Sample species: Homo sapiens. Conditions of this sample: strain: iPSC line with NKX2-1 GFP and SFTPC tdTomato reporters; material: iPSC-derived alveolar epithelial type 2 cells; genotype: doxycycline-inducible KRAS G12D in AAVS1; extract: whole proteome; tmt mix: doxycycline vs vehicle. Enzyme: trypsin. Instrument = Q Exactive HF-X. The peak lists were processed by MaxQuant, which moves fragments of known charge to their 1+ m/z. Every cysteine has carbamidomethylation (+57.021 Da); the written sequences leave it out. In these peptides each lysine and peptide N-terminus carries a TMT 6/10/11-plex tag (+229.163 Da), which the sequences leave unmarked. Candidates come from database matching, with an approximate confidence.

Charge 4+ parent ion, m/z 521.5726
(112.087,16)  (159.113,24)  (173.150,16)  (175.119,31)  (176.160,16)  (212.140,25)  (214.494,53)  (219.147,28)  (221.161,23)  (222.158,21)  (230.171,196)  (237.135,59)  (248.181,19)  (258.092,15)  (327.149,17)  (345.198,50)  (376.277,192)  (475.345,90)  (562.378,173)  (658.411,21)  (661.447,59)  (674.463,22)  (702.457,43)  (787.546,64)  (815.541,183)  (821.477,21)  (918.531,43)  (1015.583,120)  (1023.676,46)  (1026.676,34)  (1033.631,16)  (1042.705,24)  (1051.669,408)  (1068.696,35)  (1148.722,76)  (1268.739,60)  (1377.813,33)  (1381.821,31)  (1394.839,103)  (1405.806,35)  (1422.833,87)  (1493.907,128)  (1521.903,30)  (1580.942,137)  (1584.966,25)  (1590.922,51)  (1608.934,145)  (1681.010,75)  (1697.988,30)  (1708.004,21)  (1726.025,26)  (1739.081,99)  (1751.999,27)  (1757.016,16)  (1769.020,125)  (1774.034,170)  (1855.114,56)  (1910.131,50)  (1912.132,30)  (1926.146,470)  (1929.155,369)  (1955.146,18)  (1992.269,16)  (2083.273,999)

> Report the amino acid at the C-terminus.
K, that is, lysine.

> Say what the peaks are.
mz,ion
376.277,y1
475.345,y2
562.378,y3
661.447,y4
821.477,y5
918.531,y6
1015.583,y7
1268.739,y9
1381.821,y10
1739.081,y11
345.198,b1
702.457,b2
815.541,b3
1068.696,b5
1422.833,b8
1521.903,b9
1608.934,b10
1708.004,b11
1051.669,b5-NH3
1148.722,b6-NH3
1405.806,b8-NH3
1590.922,b10-H2O
674.463,a2
787.546,a3
1394.839,a8
1493.907,a9
1580.942,a10
2083.273,precursor
112.087,imm R-NH3
230.171,tag ion

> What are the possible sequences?
#1 DKLPRPPCVSVK 0.99

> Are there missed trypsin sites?
1 altogether: after K2.